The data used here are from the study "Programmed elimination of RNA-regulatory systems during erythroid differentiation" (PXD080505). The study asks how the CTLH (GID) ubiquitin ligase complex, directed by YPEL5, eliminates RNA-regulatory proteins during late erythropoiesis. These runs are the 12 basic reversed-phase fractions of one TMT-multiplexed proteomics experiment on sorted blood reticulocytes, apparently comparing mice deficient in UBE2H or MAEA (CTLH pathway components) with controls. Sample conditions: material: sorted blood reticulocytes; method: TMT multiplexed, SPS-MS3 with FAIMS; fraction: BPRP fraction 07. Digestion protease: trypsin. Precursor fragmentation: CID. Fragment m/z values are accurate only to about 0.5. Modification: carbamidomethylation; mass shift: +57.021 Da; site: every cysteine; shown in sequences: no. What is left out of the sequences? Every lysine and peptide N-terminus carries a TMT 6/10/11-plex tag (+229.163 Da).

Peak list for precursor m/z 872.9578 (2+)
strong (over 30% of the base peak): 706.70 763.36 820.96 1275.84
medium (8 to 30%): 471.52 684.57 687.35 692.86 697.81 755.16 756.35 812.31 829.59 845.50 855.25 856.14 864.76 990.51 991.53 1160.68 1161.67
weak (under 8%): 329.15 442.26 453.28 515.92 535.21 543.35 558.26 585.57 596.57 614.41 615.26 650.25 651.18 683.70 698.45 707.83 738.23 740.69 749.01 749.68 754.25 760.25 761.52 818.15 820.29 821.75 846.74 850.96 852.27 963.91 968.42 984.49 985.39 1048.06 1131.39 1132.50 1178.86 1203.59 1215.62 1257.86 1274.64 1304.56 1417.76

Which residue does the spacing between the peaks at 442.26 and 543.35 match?
Taking the difference yields 101.09, in agreement with threonine (T), residue mass 101.05.

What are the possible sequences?
VITAFNDGLNHLDS
Est. probability: 99%

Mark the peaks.
329.15 is b1+ | 442.26 is b2+ | 453.28 is y4-H2O+ | 471.52 is y4+ | 543.35 is b3+ | 596.57 is b4-H2O+ | 614.41 is b4+ | 698.45 is y6+ | 706.70 is b11++ | 755.16 is y7+ | 756.35 is y7+ M+1 | 761.52 is b5+ | 763.36 is b12++ | 984.49 is y9+ | 985.39 is y9+ M+1 | 990.51 is b7+ | 1160.68 is b9+ | 1257.86 is b10-NH3+ | 1274.64 is b10+

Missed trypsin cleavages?
None present.

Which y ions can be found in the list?
y4, y6, y7 and y9.